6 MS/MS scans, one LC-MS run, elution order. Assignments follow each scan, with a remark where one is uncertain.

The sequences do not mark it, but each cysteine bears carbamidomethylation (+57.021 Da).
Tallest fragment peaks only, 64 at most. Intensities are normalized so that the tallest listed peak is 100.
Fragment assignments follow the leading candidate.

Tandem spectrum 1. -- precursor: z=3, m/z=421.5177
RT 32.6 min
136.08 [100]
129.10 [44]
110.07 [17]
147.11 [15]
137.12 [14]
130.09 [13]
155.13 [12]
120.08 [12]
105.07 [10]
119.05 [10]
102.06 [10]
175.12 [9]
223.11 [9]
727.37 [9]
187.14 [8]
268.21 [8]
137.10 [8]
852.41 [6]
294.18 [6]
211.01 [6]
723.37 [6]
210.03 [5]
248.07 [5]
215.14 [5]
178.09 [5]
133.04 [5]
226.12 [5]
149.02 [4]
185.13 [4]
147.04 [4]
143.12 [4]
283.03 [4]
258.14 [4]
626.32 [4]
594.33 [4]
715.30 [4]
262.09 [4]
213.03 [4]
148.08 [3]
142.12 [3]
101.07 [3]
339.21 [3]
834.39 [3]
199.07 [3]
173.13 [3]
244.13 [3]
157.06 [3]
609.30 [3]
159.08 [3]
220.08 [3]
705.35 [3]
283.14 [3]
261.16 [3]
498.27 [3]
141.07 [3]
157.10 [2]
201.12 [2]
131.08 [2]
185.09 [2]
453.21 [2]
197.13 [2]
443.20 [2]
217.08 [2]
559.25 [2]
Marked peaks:
147.11	y1 +K
294.18	y2 +F
594.33	y5 +GDK
723.37	y6 +E
852.41	y7 +Q[+0.9840]
129.10	y1-H2O
130.09	y1-NH3
705.35	y6-H2O
834.39	y7-H2O
223.11	a2
102.06	imm(E)
120.08	imm(F)
133.04	imm(C(cam))
136.08	imm(Y)
Potential peptides:
1) YSCQ[+0.9840]EGDKFK (99%)

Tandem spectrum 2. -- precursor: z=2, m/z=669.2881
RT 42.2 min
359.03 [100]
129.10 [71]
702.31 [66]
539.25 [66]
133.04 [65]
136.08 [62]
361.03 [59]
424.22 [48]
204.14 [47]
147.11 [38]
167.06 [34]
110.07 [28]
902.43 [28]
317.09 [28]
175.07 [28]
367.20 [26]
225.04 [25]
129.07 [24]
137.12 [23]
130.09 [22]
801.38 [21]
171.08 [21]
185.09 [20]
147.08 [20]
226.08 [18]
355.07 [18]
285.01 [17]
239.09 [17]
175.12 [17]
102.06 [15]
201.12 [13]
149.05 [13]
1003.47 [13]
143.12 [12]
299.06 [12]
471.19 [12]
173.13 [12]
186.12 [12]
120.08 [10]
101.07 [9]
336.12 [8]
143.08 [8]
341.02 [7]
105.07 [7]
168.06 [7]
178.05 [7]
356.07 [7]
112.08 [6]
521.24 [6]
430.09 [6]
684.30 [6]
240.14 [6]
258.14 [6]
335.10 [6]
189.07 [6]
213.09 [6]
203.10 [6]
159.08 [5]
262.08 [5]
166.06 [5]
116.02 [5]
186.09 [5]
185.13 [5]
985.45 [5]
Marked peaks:
147.11	y1 +K
204.14	y2 +G
367.20	y3 +Y
424.22	y4 +G
539.25	y5 +N[+0.9840]
702.31	y6 +Y
801.38	y7 +V
902.43	y8 +T
1003.47	y9 +T
175.07	b2 +SS
335.10	b3 +C
129.10	y1-H2O
130.09	y1-NH3
186.12	y2-H2O
317.09	b3-H2O
147.08	a2
336.12	internal YN[+0.9840]G
133.04	imm(C(cam))
136.08	imm(Y)
Potential peptides:
1) SSCTTVYN[+0.9840]GYGK (99%)

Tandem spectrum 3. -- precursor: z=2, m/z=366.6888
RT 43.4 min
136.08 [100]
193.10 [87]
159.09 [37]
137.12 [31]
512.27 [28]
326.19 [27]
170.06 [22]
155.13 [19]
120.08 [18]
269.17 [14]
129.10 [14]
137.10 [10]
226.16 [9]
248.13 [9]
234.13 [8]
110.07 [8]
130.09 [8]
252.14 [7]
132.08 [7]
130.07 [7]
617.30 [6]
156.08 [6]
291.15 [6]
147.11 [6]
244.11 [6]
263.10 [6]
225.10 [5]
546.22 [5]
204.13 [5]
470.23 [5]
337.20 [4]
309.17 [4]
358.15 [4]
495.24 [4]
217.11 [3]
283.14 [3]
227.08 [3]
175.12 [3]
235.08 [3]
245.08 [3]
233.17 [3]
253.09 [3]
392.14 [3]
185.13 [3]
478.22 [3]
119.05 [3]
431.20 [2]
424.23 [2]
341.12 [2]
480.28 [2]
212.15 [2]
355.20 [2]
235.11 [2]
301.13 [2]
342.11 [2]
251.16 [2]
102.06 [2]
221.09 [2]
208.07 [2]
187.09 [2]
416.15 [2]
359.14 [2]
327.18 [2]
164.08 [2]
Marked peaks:
147.11	y1 +K
221.09	b2 +YG
129.10	y1-H2O
130.09	y1-NH3
193.10	a2
136.08	imm(Y)
Potential peptides:
1) YGPGNPK (55%)

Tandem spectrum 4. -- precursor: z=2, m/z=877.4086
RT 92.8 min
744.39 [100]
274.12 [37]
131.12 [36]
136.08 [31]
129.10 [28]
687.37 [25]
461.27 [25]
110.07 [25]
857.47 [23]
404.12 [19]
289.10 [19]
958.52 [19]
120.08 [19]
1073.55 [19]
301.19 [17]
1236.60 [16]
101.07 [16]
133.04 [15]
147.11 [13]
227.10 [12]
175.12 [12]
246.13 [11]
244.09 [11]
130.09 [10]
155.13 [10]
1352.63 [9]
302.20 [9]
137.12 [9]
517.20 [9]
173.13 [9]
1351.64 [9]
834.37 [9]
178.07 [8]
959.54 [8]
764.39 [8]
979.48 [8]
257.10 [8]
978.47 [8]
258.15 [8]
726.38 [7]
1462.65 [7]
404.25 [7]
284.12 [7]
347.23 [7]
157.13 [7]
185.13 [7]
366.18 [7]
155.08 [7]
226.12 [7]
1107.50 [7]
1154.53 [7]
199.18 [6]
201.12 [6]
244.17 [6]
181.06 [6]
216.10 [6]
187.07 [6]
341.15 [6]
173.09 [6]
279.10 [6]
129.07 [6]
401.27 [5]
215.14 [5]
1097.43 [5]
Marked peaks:
147.11	y1 +K
347.23	y3 +SL
404.25	y4 +G
461.27	y5 +G
687.37	y7 +PE
744.39	y8 +G
857.47	y9 +I
958.52	y10 +T
1073.55	y11 +D
1351.64	y13 +DY
274.12	b2 +LC
517.20	b4 +QD
129.10	y1-H2O
130.09	y1-NH3
726.38	y8-H2O
246.13	a2
155.08	internal GP
173.13	internal SL-CO
187.07	internal EG
201.12	internal SL
215.14	internal TI
216.10	internal QD-CO
227.10	internal PE
244.09	internal QD
258.15	internal GSL
279.10	internal DY
284.12	internal GPE
289.10	internal CQ
341.15	internal GPEG
404.12	internal CQD
101.07	imm(Q)
133.04	imm(C(cam))
136.08	imm(Y)
1352.63	y13+i
Potential peptides:
1) LCQDYDTIGPEGGSLK selected as M+1 (85%)

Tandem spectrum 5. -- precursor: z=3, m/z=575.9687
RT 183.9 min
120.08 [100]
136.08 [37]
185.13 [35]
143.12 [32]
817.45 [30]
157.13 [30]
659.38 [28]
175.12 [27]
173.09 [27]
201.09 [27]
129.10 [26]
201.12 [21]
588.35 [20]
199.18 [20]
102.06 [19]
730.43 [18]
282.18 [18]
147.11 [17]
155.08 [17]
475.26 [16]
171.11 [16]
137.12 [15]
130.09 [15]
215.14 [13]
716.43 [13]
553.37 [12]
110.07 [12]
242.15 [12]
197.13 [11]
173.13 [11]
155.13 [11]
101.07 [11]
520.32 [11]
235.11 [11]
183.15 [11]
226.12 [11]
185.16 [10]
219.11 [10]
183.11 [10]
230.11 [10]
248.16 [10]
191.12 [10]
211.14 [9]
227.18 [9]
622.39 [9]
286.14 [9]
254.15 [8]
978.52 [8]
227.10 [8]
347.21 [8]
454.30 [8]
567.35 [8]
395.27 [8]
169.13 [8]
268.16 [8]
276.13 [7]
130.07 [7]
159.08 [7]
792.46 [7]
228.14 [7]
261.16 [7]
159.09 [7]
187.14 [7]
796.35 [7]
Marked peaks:
175.12	y1 +R
347.21	y3 +AT
475.26	y4 +Q
588.35	y5 +L
659.38	y6 +A
730.43	y7 +A
817.45	y8 +S
796.35	b7
101.07	imm(Q)
136.08	imm(Y)
Potential peptides:
1) M[+15.9949]YDSVLALSAALQATR (99%)

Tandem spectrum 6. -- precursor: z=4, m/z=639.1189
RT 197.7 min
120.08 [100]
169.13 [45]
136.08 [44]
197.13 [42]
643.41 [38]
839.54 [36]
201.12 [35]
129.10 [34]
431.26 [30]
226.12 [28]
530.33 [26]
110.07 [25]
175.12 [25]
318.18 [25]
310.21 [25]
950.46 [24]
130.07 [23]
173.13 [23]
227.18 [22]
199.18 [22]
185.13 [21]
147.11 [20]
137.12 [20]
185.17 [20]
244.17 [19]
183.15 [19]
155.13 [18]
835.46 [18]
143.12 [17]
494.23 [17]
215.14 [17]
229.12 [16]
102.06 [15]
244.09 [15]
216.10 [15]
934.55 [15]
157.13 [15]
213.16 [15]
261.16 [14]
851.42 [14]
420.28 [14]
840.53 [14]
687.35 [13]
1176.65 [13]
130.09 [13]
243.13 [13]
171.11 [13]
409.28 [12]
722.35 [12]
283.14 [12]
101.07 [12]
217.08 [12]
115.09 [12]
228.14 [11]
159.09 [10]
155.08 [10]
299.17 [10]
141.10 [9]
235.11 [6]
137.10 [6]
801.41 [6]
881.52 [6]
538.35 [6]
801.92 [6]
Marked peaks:
147.11	y1 +K
261.16	y2 +N
318.18	y3 +G
431.26	y4 +L
530.33	y5 +V
643.41	y6 +L
839.54	y8 +PV
420.28	y8^2
244.09	b2 +NE
494.23	b4 +LH
722.35	b6 +N[+0.9840]L
950.46	b8 +LD
801.41	b14^2
129.10	y1-H2O
130.09	y1-NH3
216.10	a2
299.17	internal LQG
310.21	internal IPV
409.28	internal PVLV
101.07	imm(Q)
102.06	imm(E)
110.07	imm(H)
Potential peptides:
1) NELHN[+0.9840]LLDKPQLQGIPVLVLGNK (90%)
2) N[+0.9840]ELHNLLDKPQLQGIPVLVLGNK (5%)

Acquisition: The sample derives from Homo sapiens. Deep proteomic profiling of 40 formalin-fixed paraffin-embedded breast tumours of three subtypes (oestrogen/progesterone receptor positive, Her2 positive and triple negative) to find subtype-specific protein networks and a predictive protein signature. Each tumour was spiked with a heavy-labelled super-SILAC mix of breast cell lines and fractionated into about six peptide fractions. The super-SILAC mix was also run alone. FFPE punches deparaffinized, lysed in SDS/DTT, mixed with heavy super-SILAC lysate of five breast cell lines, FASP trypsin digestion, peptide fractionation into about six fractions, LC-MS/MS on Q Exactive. The sample: material: breast tumour tissue (FFPE) spiked with super-SILAC mix. Proteins were cut into peptides with trypsin. Ion dissociation was performed by HCD.